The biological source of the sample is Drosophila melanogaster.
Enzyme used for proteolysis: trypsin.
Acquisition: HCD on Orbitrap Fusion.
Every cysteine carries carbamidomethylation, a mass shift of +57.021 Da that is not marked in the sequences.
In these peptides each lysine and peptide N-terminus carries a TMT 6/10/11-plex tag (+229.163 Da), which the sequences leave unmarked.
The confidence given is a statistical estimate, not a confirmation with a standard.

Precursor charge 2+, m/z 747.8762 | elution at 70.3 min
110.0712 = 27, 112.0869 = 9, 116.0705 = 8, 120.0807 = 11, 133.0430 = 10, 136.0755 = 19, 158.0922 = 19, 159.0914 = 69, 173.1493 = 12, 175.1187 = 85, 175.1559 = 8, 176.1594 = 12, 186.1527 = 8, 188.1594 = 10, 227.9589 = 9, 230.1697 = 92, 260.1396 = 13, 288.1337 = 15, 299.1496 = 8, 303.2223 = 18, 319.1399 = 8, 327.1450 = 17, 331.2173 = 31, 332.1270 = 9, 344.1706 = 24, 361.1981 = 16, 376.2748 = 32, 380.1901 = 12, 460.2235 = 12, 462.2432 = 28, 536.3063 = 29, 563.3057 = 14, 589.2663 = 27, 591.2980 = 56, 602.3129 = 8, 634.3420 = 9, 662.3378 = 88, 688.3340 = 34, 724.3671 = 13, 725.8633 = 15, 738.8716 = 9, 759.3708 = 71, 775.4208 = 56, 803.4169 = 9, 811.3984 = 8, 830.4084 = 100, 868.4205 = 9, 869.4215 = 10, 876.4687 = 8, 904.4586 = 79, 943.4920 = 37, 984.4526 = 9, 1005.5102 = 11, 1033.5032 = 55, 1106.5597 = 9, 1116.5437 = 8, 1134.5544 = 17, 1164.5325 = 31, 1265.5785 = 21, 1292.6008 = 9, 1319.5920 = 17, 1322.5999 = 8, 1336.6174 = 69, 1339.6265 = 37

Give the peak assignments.
175.1187 -> y(1) +R, 361.1981 -> y(2) +W, 462.2432 -> y(3) +T, 1164.5325 -> y(9), 331.2173 -> b(1) +T, 591.2980 -> b(3) +ME, 662.3378 -> b(4) +A, 775.4208 -> b(5) +L, 904.4586 -> b(6) +E, 1033.5032 -> b(7) +E, 1134.5544 -> b(8) +T, 158.0922 -> y(1)-NH3, 344.1706 -> y(2)-NH3, 1116.5437 -> b(8)-H2O, 303.2223 -> a(1), 563.3057 -> a(3), 634.3420 -> a(4), 876.4687 -> a(6), 1005.5102 -> a(7), 1106.5597 -> a(8), 738.8716 -> p-H2O^2, 260.1396 -> int(TW-CO), 288.1337 -> int(TW), 332.1270 -> int(MEA), 112.0869 -> Imm-R-NH3, 159.0914 -> Imm-W, 230.1697 -> cleaved tag

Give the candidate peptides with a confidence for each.
TMEALEETWR
Conf.: secure, 99%

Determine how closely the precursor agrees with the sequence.
The error is -0.6 ppm relative to the theoretical m/z of 747.8766.

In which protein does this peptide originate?
Spectrin alpha chain (alpha-Spec, P13395), residues 2119 to 2128.

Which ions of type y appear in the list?
y1, y2, y3 and y9.

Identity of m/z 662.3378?
That's b(4) at m/z 662.3378, in other words the first 4 residues (TMEA), charge 1+.